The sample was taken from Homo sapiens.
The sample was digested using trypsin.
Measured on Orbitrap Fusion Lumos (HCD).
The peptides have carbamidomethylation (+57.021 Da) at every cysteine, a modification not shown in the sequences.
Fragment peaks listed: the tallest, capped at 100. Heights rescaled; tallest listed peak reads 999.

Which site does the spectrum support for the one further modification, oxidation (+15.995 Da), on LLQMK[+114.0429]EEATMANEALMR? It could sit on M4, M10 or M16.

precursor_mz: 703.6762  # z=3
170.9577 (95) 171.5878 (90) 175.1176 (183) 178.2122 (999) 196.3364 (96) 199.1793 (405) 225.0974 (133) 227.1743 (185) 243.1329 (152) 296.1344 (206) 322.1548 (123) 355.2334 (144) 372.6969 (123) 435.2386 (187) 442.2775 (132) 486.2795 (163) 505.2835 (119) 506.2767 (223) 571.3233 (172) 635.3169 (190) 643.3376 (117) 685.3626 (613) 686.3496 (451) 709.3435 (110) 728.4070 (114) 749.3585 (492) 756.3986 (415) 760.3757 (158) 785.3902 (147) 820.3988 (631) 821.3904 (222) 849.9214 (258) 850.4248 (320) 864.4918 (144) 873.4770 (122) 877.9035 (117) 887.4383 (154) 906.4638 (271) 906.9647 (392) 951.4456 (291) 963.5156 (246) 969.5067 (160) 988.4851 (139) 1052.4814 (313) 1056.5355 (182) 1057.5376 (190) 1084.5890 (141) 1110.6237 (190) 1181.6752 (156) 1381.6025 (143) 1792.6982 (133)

The assignment to M16 agrees with y4 at 506.2767, y6 at 749.3585 and y7 at 820.3988, while the assignment to M10 does not. Looking at y6 at 749.3585, y7 at 820.3988 and y9 at 1052.4814, the match is with M16, not with M4. M16 is the site: LLQMK[+114.0429]EEATMANEALM[+15.9949]R.

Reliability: 99%
Peak labels:
  175.12 y1
  199.18 a2
  227.17 b2
  322.15 y2
  355.23 b3
  435.24 y3
  442.28 y4-CH4SO
  486.28 b4
  506.28 y4
  571.32 y5-CH4SO
  635.32 y5
  685.36 y6-CH4SO
  728.41 b5
  749.36 y6
  756.40 y7-CH4SO
  820.40 y7
  877.90 y14++
  887.44 y8-CH4SO
  951.45 y8
  988.49 y9-CH4SO
  1052.48 y9
  1057.54 b8
  1381.60 y12